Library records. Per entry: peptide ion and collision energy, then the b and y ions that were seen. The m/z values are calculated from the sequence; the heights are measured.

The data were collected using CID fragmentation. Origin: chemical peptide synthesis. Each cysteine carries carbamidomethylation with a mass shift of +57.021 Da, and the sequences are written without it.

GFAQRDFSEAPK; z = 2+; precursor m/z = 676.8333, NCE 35
- 205.097	1 = b2
- 244.166	28 = y2
- 276.134	1 = b3
- 315.203	16 = y3
- 338.164	1 = b6 2+
- 397.190	1 = y7 2+
- 404.193	1 = b4
- 444.245	2 = y4
- 455.214	4 = b8 2+
- 475.241	1 = y8 2+
- 519.736	1 = b9 2+
- 531.277	5 = y5
- 539.270	2 = y9 2+
- 555.254	7 = b10 2+
- 560.294	5 = b5
- 574.788	6 = y10 2+
- 603.781	7 = b11 2+
- 648.323	4 = y11 2+
- 675.321	1 = b6
- 678.346	1 = y6
- 793.373	5 = y7
- 822.389	7 = b7
- 909.421	5 = b8
- 949.474	2 = y8
- 1038.464	48 = b9
- 1077.532	1 = y9
- 1109.501	100 = b10
- 1148.569	1 = y10
- 1206.554	7 = b11
- 1295.638	1 = y11

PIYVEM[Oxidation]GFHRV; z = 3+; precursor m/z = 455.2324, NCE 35
- 206.127	1 = y3 2+
- 211.144	13 = b2
- 274.187	4 = y2
- 279.661	1 = y4 2+
- 308.172	2 = y5 2+
- 374.207	4 = b3
- 381.689	10 = y6 2+
- 411.246	10 = y3
- 446.211	17 = y7 2+
- 473.276	2 = b4
- 495.745	13 = y8 2+
- 545.755	10 = b9 2+
- 558.315	2 = y4
- 577.277	100 = y9 2+
- 602.318	7 = b5
- 615.336	6 = y5
- 623.805	2 = b10 2+
- 633.819	15 = y10 2+
- 749.354	1 = b6
- 762.372	3 = y6
- 806.375	2 = b7
- 891.414	2 = y7
- 953.444	1 = b8
- 990.483	1 = y8
- 1090.503	1 = b9

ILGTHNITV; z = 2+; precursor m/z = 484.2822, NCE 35
- 219.134	38 = y2
- 227.175	31 = b2
- 284.197	2 = b3
- 292.164	1 = y5 2+
- 318.677	1 = b6 2+
- 332.218	1 = y3
- 371.198	4 = y7 2+
- 375.219	7 = b7 2+
- 385.245	3 = b4
- 425.743	94 = b8 2+
- 427.740	10 = y8 2+
- 446.261	2 = y4
- 522.303	4 = b5
- 583.320	2 = y5
- 636.346	7 = b6
- 684.367	2 = y6
- 741.389	100 = y7
- 749.430	76 = b7
- 850.478	44 = b8
- 854.473	8 = y8

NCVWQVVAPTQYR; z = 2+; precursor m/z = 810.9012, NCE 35
- 275.081	8 = b2
- 338.182	6 = y2
- 368.193	1 = y6 2+
- 374.149	49 = b3
- 466.241	10 = y3
- 467.261	1 = y8 2+
- 531.291	2 = y9 2+
- 560.229	9 = b4
- 567.289	12 = y4
- 624.330	9 = y10 2+
- 664.341	100 = y5
- 673.864	6 = y11 2+
- 688.287	9 = b5
- 735.378	98 = y6
- 753.880	17 = y12 2+
- 787.356	34 = b6
- 834.447	30 = y7
- 886.424	38 = b7
- 933.515	13 = y8
- 957.461	51 = b8
- 1054.514	8 = b9
- 1061.574	19 = y9
- 1155.562	3 = b10
- 1247.653	20 = y10
- 1283.620	5 = b11
- 1346.722	53 = y11
- 1446.683	8 = b12